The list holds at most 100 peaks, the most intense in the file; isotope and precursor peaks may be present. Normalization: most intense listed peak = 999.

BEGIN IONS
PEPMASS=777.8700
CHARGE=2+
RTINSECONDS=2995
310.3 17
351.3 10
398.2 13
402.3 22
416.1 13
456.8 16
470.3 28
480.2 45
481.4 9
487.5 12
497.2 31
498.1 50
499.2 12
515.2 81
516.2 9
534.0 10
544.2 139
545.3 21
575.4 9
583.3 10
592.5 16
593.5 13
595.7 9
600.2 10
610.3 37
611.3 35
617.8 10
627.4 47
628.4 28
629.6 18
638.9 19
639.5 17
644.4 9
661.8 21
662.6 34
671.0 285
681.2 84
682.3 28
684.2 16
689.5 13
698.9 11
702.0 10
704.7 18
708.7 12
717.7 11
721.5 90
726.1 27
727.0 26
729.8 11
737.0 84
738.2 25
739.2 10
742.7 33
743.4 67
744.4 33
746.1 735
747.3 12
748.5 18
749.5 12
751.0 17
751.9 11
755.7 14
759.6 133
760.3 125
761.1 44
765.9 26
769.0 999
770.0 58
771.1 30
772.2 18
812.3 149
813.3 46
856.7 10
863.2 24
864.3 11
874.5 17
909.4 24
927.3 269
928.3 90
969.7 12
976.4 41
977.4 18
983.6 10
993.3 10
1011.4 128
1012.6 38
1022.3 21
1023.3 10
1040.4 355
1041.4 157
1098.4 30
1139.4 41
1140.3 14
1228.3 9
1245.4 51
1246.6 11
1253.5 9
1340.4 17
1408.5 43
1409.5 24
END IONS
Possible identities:
1) LTSNVIDMHSM(+15.99)YK (99%)
Mods: oxidation on M11
Elemental formula: C66H107N17O22S2
Monoisotopic mass: 1553.7218 Da
Intensity explained: 61%
Source protein: Putative endopeptidase (SAMN02745229_03745, A0A1M6EM26)
Protein's organism: Butyrivibrio fibrisolvens
Termini: one end was not made by the enzyme
Fragment matches: 769.0 -> parent-H2O++, 1040.4 -> y8+, 671.0 -> y11++, 927.3 -> y7+, 1041.4 -> y8+ M+1, 812.3 -> y6+, 544.2 -> y4+, 1011.4 -> b9+, 721.5 -> y12++, 928.3 -> y7+ M+1, 681.2 -> y5+, 515.2 -> b5+, 743.4 -> b7+, 1245.4 -> b11+, 498.1 -> b5-NH3+, 627.4 -> y10++, 813.3 -> y6+ M+1, 1408.5 -> b12+, 1139.4 -> y9+, 1012.6 -> b9+ M+1, 610.3 -> b6-H2O+, 744.4 -> b7+ M+1, 497.2 -> b5-H2O+, 1098.4 -> b10+, 682.3 -> y5+ M+1, 909.4 -> y7-H2O+, 1409.5 -> b12+ M+1, 1022.3 -> y8-H2O+, 545.3 -> y4+ M+1, 1140.3 -> y9+ M+1, 499.2 -> b5-NH3+ M+1, 1023.3 -> y8-H2O+ M+1, 516.2 -> b5+ M+1

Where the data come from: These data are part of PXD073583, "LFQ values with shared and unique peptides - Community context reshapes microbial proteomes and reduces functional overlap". Recorded for this sample: medium: YCFA medium. enzyme=trypsin. These are CID spectra. Expect fragment mass errors of up to 0.5 m/z.